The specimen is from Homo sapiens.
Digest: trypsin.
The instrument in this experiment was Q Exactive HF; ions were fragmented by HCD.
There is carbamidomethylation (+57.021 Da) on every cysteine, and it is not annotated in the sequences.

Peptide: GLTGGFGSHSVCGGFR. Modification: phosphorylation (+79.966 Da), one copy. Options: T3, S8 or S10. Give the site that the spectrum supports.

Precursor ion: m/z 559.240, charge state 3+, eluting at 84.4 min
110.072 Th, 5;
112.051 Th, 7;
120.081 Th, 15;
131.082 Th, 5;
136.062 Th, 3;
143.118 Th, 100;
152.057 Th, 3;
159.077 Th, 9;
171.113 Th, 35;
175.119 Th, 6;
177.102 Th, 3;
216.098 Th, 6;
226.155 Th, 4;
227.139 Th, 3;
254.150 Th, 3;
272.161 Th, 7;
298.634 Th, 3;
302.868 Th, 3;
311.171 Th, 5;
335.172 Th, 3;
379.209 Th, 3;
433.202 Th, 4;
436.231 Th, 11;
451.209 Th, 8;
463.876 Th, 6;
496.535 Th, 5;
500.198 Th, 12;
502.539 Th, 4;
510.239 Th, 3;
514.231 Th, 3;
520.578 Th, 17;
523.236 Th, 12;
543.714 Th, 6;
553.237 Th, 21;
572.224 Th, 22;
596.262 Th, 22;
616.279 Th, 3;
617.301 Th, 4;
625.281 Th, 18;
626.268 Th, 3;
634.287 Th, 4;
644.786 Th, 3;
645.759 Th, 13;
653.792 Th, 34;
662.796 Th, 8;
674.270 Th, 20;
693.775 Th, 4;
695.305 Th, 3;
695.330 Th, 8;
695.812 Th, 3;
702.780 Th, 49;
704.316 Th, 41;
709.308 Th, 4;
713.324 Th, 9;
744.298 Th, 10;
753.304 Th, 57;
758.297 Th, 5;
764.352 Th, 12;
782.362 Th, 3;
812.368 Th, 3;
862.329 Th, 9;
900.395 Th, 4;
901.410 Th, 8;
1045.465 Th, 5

The site is S10: GLTGGFGSHS(ph)VCGGFR. Checked against y8++ at 500.198 and y7 at 862.329: S10 fits, no fit for S8. Compatible with y10++ at 572.224, y12++ at 674.270 and y13++ at 702.780: S10. Not compatible: T3.

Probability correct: 0.99
Peak assignments: Imm-H = 110.072, Imm-F = 120.081, int TG-CO = 131.082, a2 = 143.118, int TG = 159.077, b2 = 171.113, y1 = 175.119, int TGG = 216.098, b3-H2O = 254.150, b3 = 272.161, y5++ = 298.634, b4-H2O = 311.171, y3 = 379.209, y4 = 436.231, y8-H3PO4++ = 451.209, y8++ = 500.198, y14+++ = 502.539, y10-H3PO4++ = 523.236, y9++ = 543.714, p-H2O+++ = 553.237, y10++ = 572.224, y5 = 596.262, y12-H3PO4++ = 625.281, y11++ = 645.759, y13-H3PO4++ = 653.792, y12++ = 674.270, y13-H2O++ = 693.775, y6 = 695.330, y13++ = 702.780, y14-H3PO4++ = 704.316, y14-H2O++ = 744.298, y14++ = 753.304, y7-H3PO4 = 764.352, y7 = 862.329, y8-H3PO4 = 901.410, y10-H3PO4 = 1045.465